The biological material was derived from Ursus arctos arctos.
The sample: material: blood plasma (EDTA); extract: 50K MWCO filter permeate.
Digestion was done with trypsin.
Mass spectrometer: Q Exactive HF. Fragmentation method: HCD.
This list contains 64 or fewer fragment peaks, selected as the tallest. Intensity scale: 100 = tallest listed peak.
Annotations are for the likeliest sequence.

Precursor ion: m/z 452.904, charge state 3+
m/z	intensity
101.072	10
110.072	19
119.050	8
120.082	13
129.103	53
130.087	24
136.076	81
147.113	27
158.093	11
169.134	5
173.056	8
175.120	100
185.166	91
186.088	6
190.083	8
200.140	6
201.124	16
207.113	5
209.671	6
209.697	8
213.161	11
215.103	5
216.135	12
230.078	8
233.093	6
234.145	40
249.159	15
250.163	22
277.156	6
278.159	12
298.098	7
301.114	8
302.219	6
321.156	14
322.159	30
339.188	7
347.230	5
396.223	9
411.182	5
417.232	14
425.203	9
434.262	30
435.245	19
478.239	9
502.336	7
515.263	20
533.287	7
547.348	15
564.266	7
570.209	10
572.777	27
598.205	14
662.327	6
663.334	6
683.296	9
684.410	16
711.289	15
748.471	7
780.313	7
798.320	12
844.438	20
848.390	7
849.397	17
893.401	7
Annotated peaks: 185.166 -> a2, 129.103 -> y1-H2O, 234.145 -> y2, 434.262 -> y4, 147.113 -> y1, 572.777 -> y10 2+, 130.087 -> y1-NH3, 844.438 -> y7, 515.263 -> y9 2+, 110.072 -> Imm-H, 684.410 -> y6, 547.348 -> y5, 417.232 -> y4-NH3, 216.135 -> y2-H2O, 213.161 -> b2, 101.072 -> Imm-Q, 478.239 -> y8-NH3 2+, 301.114 -> internal-DGQ, 564.266 -> y10-NH3 2+, 411.182 -> internal-C[Carbamidomethyl]HI, 347.230 -> y3
Sequences that fit:
1. LVDGQC[Carbamidomethyl]HISLSK 99%
Mods: carbamidomethylation on C6
Monoisotopic mass: 1355.6867 Da
Explained intensity: 44%
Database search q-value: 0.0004
Observed mass: 1355.690 Da